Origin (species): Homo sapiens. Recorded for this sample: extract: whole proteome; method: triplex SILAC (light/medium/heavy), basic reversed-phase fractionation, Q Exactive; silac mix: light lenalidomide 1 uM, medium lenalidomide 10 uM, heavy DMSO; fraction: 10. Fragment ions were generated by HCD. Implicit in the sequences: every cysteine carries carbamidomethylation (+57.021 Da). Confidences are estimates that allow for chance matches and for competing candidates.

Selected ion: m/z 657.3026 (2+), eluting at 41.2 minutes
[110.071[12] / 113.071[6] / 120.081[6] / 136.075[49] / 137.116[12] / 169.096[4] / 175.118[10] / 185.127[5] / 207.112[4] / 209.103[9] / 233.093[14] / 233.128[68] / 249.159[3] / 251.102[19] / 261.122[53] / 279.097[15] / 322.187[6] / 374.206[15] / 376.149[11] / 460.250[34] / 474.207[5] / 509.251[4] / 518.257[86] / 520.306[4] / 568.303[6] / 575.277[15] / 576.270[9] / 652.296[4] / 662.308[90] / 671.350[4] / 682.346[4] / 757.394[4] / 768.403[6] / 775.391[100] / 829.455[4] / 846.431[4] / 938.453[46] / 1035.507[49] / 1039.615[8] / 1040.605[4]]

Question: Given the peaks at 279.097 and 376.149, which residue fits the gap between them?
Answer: The gap equals 97.052 and corresponds to proline (P), which has a residue mass of 97.053.

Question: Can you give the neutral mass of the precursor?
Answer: 1312.591 Da, from (m/z − 1.00728) × 2.

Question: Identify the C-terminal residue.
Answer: It is arginine (R).

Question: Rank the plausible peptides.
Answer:
1) YDPYLSDGVER 99%

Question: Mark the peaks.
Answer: 775.391 is y7, 662.308 is y6, 518.257 is y9 2+, 233.128 is internal PY-CO, 261.122 is internal PY, 1035.507 is y9, 136.075 is imm Y, 938.453 is y8, 460.250 is y4, 251.102 is a2, 279.097 is b2, 575.277 is y5, 374.206 is internal PYL, 376.149 is b3, 175.118 is y1, 652.296 is b5, 509.251 is y9-H2O 2+

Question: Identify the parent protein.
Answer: C-terminal-binding protein 1 (CTBP1, Q13363), residues 203 to 213.